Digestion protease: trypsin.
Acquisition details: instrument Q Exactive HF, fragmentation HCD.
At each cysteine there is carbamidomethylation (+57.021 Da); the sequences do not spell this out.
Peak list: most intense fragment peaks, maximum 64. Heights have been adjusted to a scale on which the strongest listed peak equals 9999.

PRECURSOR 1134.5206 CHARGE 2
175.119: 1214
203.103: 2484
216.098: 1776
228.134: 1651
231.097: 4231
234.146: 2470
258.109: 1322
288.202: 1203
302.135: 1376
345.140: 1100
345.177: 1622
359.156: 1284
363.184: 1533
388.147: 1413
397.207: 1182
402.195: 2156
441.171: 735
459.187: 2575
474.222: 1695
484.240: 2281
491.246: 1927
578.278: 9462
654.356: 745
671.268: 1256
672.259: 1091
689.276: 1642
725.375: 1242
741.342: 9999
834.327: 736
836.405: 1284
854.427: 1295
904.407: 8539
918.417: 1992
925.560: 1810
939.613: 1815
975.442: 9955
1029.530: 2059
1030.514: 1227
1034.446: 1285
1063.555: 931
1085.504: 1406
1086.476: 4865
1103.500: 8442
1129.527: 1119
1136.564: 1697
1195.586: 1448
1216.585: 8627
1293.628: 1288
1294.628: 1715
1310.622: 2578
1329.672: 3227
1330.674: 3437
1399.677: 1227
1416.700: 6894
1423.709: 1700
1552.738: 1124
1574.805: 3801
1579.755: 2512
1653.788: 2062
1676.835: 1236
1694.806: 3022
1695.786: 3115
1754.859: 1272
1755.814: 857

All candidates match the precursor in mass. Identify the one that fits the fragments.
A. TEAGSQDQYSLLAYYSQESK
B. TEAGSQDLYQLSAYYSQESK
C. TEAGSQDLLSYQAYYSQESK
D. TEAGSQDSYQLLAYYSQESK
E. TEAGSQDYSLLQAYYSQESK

(E)

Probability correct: 0.99
Fragment matches:
m/z 203.10: a2
m/z 216.10: internal SQ
m/z 231.10: b2
m/z 234.15: y2
m/z 258.11: internal QE
m/z 302.14: b3
m/z 345.14: internal SQE
m/z 345.18: y3-18
m/z 359.16: b4
m/z 363.18: y3
m/z 388.15: internal GSQD
m/z 474.22: y4-17
m/z 491.25: y4
m/z 578.28: y5
m/z 671.27: b7-18
m/z 689.28: b7
m/z 741.34: y6
m/z 834.33: b8-18
m/z 904.41: y7
m/z 975.44: y8
m/z 1034.45: b10-18
m/z 1086.48: y9-17
m/z 1103.50: y9
m/z 1216.59: y10
m/z 1329.67: y11
m/z 1330.67: y11 iso1
m/z 1399.68: y12-17
m/z 1416.70: y12
m/z 1579.76: y13
m/z 1694.81: y14